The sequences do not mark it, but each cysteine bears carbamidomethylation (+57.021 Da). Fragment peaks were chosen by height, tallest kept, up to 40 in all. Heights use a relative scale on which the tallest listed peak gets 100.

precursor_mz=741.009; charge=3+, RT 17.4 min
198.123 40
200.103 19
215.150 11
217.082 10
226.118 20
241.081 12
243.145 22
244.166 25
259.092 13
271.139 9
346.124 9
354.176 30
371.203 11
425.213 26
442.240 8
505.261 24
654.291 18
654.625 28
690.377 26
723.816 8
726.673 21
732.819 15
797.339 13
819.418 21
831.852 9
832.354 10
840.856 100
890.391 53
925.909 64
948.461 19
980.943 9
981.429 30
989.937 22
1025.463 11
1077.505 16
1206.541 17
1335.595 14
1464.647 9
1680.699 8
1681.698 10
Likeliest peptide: [Carbamyl]-KAQAVSEEEEEEEGKSSSPK
Confidence: confident, 99%
Other candidates: -
PTMs: carbamylation on the N-terminus | Chemical formula: C89H145N25O41 | Theoretical neutral mass: 2220.0030 Da | Backbone bonds with an ion: 15 of 19 | From protein: ATP-dependent RNA helicase DDX24 (DDX24, Q9GZR7) | Residues: 77-96 | Neutral mass: 2220.005 Da | Order not shown by the fragments: G14-K15, P19-K20
Marked peaks: 200.103 -> internal-AQ, 215.150 -> a2, 217.082 -> internal-SE, 226.118 -> b2-NH3, 241.081 -> internal-EE-H2O, 243.145 -> b2, 244.166 -> y2, 259.092 -> internal-EE, 271.139 -> internal-AQA, 346.124 -> internal-SEE, 354.176 -> b3-NH3, 371.203 -> b3, 425.213 -> b4-NH3, 442.240 -> b4, 505.261 -> y5, 690.377 -> y7, 723.816 -> y13-H2O++, 732.819 -> y13++, 797.339 -> y14++, 819.418 -> y8, 831.852 -> y15-H2O++, 832.354 -> y15-H2O++ M+1, 840.856 -> y15++, 890.391 -> y16++, 925.909 -> y17++, 948.461 -> y9, 981.429 -> y18-NH3++, 989.937 -> y18++, 1025.463 -> y19++, 1077.505 -> y10, 1206.541 -> y11, 1335.595 -> y12, 1680.699 -> y15, 1681.698 -> y15 M+1

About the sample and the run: This sample is of Homo sapiens origin. Recorded for this sample: strain: LoVo. Proteins were cut into peptides with trypsin. The method of fragmentation was HCD.